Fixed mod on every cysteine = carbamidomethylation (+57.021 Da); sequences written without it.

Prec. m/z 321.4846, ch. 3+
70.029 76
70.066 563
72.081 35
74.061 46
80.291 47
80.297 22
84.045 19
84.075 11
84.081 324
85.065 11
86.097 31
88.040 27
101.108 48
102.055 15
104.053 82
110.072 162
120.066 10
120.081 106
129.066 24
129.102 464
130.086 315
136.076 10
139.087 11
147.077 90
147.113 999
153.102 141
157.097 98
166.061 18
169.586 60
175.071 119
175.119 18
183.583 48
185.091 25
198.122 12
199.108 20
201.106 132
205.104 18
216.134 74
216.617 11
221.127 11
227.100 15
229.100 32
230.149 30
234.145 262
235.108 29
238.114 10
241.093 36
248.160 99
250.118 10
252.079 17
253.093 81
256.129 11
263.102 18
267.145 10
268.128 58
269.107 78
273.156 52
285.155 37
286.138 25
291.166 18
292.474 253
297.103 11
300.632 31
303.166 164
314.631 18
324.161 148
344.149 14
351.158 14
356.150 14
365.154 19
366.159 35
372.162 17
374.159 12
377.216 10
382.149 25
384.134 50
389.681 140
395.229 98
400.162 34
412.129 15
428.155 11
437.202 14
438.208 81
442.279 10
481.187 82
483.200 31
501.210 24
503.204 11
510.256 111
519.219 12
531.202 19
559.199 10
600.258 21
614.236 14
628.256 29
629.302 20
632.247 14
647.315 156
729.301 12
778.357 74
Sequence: SPMHDFTK (0.99)
Mods: none
Monoisotopic mass: 961.4328 Da
Mass error: -0.8 ppm
Share of listed intensity explained: 72%
Backbone bonds with an ion: 7 of 7
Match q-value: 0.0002
Protein match: Putative Myo-inositol-1-phosphate synthase (PBR_0468, D8DUI8)
Position in protein: 396-403
Observed mass: 961.432 Da
Assigned peaks: [(147.113, "y1+"), (70.066, "P immonium"), (129.102, "y1-H2O+"), (84.081, "K-NH3 immonium"), (130.086, "y1-NH3+"), (292.474, "y7+++"), (110.072, "H immonium"), (647.315, "y5+"), (324.161, "y5++"), (389.681, "y6++"), (201.106, "internal-PM-CO"), (510.256, "y4+"), (120.081, "F immonium"), (248.160, "y2+"), (395.229, "y3+"), (157.097, "a2+"), (481.187, "internal-PMHD"), (104.053, "M immonium"), (253.093, "internal-HD"), (438.208, "y7++"), (269.107, "internal-MH"), (778.357, "y6+"), (384.134, "internal-MHD"), (101.108, "K immonium"), (74.061, "y1++"), (366.159, "internal-PMH"), (400.162, "internal-HDF"), (229.100, "internal-PM"), (230.149, "y2-H2O+"), (628.256, "internal-PMHDF"), (235.108, "internal-DF-CO"), (88.040, "D immonium"), (185.091, "b2+"), (501.210, "internal-HDFT"), (629.302, "y5-H2O+"), (531.202, "internal-MHDF"), (263.102, "internal-DF"), (227.100, "b4++"), (729.301, "internal-PMHDFT"), (377.216, "y3-H2O+")]

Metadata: The specimen is from Segatella baroniae B14. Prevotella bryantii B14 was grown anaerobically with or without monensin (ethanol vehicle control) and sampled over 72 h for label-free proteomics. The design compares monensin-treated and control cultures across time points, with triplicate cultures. Sample details: strain: B14; material: cells; medium: M2-B. The peptides result from digestion with trypsin. Instrument and fragmentation method: Q Exactive HF, HCD.